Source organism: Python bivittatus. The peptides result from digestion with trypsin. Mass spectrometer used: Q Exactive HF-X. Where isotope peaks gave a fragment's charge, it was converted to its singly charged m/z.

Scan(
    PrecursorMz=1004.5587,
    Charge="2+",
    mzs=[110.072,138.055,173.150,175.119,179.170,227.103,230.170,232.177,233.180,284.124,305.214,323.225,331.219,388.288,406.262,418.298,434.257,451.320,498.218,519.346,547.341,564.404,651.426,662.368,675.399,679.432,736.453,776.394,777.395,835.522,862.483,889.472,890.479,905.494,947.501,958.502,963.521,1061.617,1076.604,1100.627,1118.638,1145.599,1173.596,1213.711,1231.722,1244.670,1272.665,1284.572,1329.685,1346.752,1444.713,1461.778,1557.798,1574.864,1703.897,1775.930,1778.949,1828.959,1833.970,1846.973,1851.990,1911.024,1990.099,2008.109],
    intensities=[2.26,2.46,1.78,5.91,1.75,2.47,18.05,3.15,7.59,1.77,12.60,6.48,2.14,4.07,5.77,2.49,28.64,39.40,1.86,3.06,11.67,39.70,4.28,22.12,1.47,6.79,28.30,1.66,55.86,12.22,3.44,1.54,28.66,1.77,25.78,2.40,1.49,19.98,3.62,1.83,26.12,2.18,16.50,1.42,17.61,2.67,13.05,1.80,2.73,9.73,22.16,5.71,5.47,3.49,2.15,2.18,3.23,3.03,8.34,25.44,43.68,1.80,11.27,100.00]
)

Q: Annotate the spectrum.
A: 451.320 (y1 +K[TMTpro]); 564.404 (y2 +I); 679.432 (y3 +D); 736.453 (y4 +G); 835.522 (y5 +V); 1061.617 (y7 +PE); 1118.638 (y8 +G); 1231.722 (y9 +L); 1346.752 (y10 +D); 1461.778 (y11 +D); 1574.864 (y12 +I); 434.257 (b1 +[TMTpro]-E); 547.341 (b2 +I); 662.368 (b3 +D); 777.395 (b4 +D); 890.479 (b5 +L); 947.501 (b6 +G); 1173.596 (b8 +PE); 1272.665 (b9 +V); 1329.685 (b10 +G); 1444.713 (b11 +D); 1557.798 (b12 +I); 1100.627 (y8-H2O); 1213.711 (y9-H2O); 406.262 (a1); 519.346 (a2); 862.483 (a5); 1145.599 (a8); 1244.670 (a9); 2008.109 (precursor); 227.103 (int PE); 284.124 (int GPE); 498.218 (int PEVGD); 305.214 (intact tag)

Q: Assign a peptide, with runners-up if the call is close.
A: [TMTpro]-EIDDLGPEVGDIK[TMTpro]
Reliability: 99%

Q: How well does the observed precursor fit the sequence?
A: The expected m/z is 1004.5583, making the error +0.4 ppm.

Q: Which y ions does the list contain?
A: y1, y2, y3, y4, y5, y7, y8, y9, y10, y11 and y12.